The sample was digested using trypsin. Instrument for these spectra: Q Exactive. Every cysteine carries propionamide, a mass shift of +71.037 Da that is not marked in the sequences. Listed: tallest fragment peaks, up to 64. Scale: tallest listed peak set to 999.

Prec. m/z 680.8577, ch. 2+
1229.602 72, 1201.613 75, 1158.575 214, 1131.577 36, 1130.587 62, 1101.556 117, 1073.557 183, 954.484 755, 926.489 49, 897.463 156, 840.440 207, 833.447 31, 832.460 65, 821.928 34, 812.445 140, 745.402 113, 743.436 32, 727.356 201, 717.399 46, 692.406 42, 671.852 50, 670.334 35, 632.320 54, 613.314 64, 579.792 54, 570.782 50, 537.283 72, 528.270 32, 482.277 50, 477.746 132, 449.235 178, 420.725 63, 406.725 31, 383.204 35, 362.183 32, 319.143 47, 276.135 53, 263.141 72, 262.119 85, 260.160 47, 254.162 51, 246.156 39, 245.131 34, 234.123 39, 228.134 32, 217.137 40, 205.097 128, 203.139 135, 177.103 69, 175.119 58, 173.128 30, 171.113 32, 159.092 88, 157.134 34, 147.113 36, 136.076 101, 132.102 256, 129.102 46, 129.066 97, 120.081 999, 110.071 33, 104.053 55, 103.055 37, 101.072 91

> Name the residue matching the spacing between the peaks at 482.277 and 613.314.
The difference is 131.037, which corresponds to methionine (M), residue mass 131.040.

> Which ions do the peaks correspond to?
101.072 = internal GA-CO, 104.053 = imm(M), 120.081 = imm(F), 129.066 = internal GA, 132.102 = y1, 171.113 = internal GL, 177.103 = internal GF-CO, 203.139 = y2, 205.097 = internal GF, 228.134 = internal GGL, 254.162 = b2, 260.160 = y3, 262.119 = internal GGF, 276.135 = internal FGA, 319.143 = internal GGFG, 383.204 = b3, 420.725 = b8^2+, 449.235 = b9^2+, 477.746 = b10^2+, 482.277 = b4, 570.782 = b12-H2O^2+, 579.792 = b12^2+, 613.314 = b5, 670.334 = b6, 671.852 = parent-H2O^2+, 727.356 = b7, 812.445 = a8, 840.440 = b8, 897.463 = b9, 926.489 = a10, 954.484 = b10, 1073.557 = a11, 1101.556 = b11, 1130.587 = a12, 1158.575 = b12, 1201.613 = a13, 1229.602 = b13

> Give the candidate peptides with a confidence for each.
RPEVMGGLGGFGAL
Confidence: firm